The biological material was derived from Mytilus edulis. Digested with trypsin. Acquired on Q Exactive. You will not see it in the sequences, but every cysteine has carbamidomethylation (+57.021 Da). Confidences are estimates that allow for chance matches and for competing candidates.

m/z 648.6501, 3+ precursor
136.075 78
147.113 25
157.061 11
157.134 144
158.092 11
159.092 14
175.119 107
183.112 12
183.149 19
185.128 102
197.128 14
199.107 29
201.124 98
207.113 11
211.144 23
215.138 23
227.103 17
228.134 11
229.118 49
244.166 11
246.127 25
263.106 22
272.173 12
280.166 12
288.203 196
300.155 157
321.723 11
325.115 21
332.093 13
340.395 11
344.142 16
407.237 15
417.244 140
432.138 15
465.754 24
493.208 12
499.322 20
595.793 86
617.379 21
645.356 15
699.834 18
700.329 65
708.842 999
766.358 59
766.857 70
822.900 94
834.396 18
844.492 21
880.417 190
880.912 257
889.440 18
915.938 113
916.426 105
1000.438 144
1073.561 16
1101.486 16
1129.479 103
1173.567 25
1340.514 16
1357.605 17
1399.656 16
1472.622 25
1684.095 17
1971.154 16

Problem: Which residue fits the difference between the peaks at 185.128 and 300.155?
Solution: Spacing 115.027 -> aspartate (D), residue mass 115.027.

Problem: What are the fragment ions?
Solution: 175.12 y1; 288.20 y2; 417.24 y3; 645.36 y5; 465.75 y7++; 595.79 y9++; 708.84 y11++; 766.36 y12++; 822.90 y13++; 880.42 y14++; 915.94 y15++; 185.13 b2; 300.16 b3; 158.09 y1-NH3; 1173.57 y9-NH3; 1399.66 y11-NH3; 699.83 y11-H2O++; 700.33 y11-NH3++; 157.13 a2; 199.11 int PE-CO; 201.12 int DL-CO; 227.10 int PE; 229.12 int DL; 344.14 int DLD; 766.86 y12++ 13C; 880.91 y14++ 13C

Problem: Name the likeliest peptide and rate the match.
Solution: LADLDPEMEREIDELR (prob. 99%)

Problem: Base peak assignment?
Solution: Peak m/z 708.842 -> y11++: the last 11 residues (PEMEREIDELR), charge 2+.